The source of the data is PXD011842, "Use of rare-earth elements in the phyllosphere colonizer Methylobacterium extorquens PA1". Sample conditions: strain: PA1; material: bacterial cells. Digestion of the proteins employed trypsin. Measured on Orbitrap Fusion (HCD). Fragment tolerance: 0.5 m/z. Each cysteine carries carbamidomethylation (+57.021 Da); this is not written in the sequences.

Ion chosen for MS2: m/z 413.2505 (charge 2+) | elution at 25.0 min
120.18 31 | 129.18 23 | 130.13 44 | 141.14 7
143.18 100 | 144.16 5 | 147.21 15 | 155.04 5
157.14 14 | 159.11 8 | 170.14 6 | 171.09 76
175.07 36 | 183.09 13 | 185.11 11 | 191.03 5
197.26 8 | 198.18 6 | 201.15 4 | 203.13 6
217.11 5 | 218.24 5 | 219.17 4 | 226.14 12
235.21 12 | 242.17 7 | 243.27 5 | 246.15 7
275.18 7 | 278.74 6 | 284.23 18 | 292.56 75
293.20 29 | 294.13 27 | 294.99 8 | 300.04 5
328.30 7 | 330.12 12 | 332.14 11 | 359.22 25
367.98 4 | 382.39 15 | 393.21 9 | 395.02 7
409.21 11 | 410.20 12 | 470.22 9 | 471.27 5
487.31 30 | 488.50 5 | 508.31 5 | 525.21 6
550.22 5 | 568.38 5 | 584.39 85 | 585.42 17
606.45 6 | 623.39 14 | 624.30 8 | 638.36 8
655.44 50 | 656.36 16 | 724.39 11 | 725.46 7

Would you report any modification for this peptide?
No.

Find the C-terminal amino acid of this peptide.
Arginine (R).

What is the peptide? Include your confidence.
AVAPQLAR (0.99)

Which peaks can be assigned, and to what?
ion	m/z
y1	175.07
y2	246.15
y3	359.22
y4	487.31
y5	584.39
y5++	292.56
y6	655.44
y6++	328.30
b2	171.09
b3	242.17
y1-H2O	157.14
y4-NH3	470.22
y6-NH3	638.36
a2	143.18
a7	623.39
y4 M+1	488.50
y5 M+1	585.42
y6 M+1	656.36

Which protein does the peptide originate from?
Peptidase M3A/M3B catalytic domain-containing protein (TK0001_6040, A0A2N9AZ57), residues 647 to 654 (not unique: other genes encoding it, 2).

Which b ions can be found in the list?
b2 and b3.

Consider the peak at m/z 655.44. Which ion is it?
At m/z 655.44: y6, corresponding to the last 6 residues (APQLAR), charge 1+.